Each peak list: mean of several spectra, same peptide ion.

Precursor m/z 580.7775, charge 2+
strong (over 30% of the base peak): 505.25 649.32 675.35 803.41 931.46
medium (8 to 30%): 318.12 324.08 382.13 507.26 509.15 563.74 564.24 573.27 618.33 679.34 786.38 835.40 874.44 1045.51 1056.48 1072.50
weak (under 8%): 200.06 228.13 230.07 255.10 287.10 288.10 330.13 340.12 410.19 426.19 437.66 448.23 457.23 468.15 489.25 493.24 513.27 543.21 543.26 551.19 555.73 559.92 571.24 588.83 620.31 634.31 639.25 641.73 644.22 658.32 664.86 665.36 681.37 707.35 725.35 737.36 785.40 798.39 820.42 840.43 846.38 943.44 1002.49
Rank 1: NN[Deamidated]GAQGIGLC[Carbamidomethyl]R
Reliability: 0.55
Also possible: N[Deamidated]NGAQGIGLC[Carbamidomethyl]R - 0.40
Localization is not certain.
Organism: Zea mays
What each peak is, assuming the first:
  675.35 y6
  803.41 y7
  505.25 y4
  931.46 y9
  874.44 y8
  618.33 y5
  786.38 y7-NH3
  318.12 y2-NH3
  340.12 b4-H2O
  448.23 y3
  230.07 b2
  543.21 b6
  658.32 y6-NH3
  228.13 internal-GIG

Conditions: The origin of the sample is Zea mays. Fragmented using CID.